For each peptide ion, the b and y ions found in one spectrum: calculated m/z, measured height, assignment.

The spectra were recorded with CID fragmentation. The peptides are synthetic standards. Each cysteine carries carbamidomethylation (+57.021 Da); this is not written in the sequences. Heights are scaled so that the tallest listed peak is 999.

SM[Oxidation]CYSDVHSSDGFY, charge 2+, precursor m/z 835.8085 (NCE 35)
235.075 ... 9 [b2]
329.150 ... 46 [y2]
386.171 ... 28 [y3]
395.105 ... 59 [b3]
456.198 ... 1 [y8++]
501.198 ... 19 [y4]
542.197 ... 7 [b9++]
558.169 ... 77 [b4]
585.713 ... 9 [b10++]
588.230 ... 23 [y5]
643.227 ... 57 [b11++]
645.201 ... 43 [b5]
671.737 ... 57 [b12++]
675.262 ... 63 [y6]
718.775 ... 105 [y12++]
745.272 ... 999 [b13++]
760.228 ... 130 [b6]
792.292 ... 36 [y13++]
812.321 ... 389 [y7]
859.296 ... 102 [b7]
911.389 ... 209 [y8]
996.355 ... 147 [b8]
1026.416 ... 176 [y9]
1083.387 ... 59 [b9]
1113.448 ... 377 [y10]
1170.419 ... 87 [b10]
1276.512 ... 192 [y11]
1285.446 ... 171 [b11]
1342.467 ... 121 [b12]
1436.542 ... 363 [y12]
1489.536 ... 38 [b13]

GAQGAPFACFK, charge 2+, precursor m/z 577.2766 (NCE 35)
257.124 ... 86 [b3]
294.181 ... 27 [y2]
314.146 ... 26 [b4]
336.662 ... 1 [y5++]
385.183 ... 362 [b5]
385.189 ... 362 [y6++]
420.707 ... 3 [y7++]
449.218 ... 3 [y8++]
454.212 ... 40 [y3]
482.236 ... 9 [b6]
513.247 ... 305 [y9++]
525.249 ... 29 [y4]
548.766 ... 7 [y10++]
629.304 ... 21 [b7]
672.317 ... 17 [y5]
700.341 ... 28 [b8]
769.370 ... 999 [y6]
840.407 ... 76 [y7]
860.372 ... 48 [b9]
897.429 ... 264 [y8]
1007.440 ... 29 [b10]
1025.487 ... 5 [y9]

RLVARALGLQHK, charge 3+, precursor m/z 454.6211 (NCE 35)
135.600 ... 1 [b2++]
147.113 ... 36 [y1]
185.134 ... 5 [b3++]
263.161 ... 1 [y4++]
270.192 ... 3 [b2]
284.172 ... 32 [y2]
291.672 ... 3 [y5++]
298.703 ... 55 [b5++]
334.222 ... 7 [b6++]
348.214 ... 4 [y6++]
369.261 ... 6 [b3]
383.732 ... 53 [y7++]
412.230 ... 290 [y3]
419.275 ... 26 [b8++]
440.298 ... 34 [b4]
461.783 ... 24 [y8++]
475.817 ... 52 [b9++]
497.301 ... 4 [y9++]
525.314 ... 3 [y4]
539.846 ... 518 [b10++]
546.835 ... 20 [y10++]
582.336 ... 19 [y5]
596.399 ... 43 [b5]
603.378 ... 115 [y11++]
608.375 ... 999 [b11++]
667.436 ... 3 [b6]
695.420 ... 5 [y6]
766.457 ... 9 [y7]
780.520 ... 2 [b7]
837.542 ... 1 [b8]
922.558 ... 4 [y8]
950.626 ... 2 [b9]
993.595 ... 1 [y9]
1078.684 ... 6 [b10]
1215.743 ... 1 [b11]